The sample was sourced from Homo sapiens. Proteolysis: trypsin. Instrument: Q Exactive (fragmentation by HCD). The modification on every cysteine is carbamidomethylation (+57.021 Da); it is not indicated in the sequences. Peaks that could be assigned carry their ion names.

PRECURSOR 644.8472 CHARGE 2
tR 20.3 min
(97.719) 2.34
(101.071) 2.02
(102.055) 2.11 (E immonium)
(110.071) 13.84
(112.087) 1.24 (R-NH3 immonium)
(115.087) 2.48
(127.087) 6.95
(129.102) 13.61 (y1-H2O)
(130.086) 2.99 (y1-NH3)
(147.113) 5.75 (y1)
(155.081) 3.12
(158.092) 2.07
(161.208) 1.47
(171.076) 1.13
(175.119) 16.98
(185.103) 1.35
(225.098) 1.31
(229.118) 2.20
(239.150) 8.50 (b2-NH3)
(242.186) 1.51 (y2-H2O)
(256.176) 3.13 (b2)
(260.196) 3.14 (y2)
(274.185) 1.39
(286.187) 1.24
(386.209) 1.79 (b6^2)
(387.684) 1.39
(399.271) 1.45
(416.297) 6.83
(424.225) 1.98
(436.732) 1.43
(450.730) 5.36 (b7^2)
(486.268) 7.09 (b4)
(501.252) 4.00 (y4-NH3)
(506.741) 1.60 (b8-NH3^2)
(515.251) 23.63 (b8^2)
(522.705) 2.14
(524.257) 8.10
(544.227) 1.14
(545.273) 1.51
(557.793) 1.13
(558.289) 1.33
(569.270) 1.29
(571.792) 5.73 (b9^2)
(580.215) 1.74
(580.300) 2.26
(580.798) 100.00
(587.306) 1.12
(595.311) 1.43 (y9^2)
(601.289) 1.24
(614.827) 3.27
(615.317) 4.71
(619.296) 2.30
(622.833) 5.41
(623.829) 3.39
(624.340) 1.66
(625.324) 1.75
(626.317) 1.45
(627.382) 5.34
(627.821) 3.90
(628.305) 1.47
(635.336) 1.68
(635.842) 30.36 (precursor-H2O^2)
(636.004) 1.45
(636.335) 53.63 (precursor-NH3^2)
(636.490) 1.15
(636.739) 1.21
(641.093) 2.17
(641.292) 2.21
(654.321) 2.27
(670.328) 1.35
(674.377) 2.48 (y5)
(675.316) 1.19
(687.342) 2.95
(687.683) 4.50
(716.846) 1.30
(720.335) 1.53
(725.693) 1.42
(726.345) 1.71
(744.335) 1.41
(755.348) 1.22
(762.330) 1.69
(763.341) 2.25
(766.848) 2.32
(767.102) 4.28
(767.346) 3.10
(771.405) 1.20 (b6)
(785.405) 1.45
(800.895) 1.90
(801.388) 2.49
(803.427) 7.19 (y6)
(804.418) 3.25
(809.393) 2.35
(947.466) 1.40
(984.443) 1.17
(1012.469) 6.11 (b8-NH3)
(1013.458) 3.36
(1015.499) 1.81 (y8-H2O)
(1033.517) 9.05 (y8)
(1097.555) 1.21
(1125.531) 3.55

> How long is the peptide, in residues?
The peptide is 10 residues long.

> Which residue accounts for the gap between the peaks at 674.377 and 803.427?
The separation is 129.050, consistent with glutamate (E) at residue mass 129.043.

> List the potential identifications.
VRTEEREQ(deam)IK
P(correct): 99%
Other contenders: n/a

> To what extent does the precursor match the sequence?
Expected m/z 644.8464; deviation +1.2 ppm.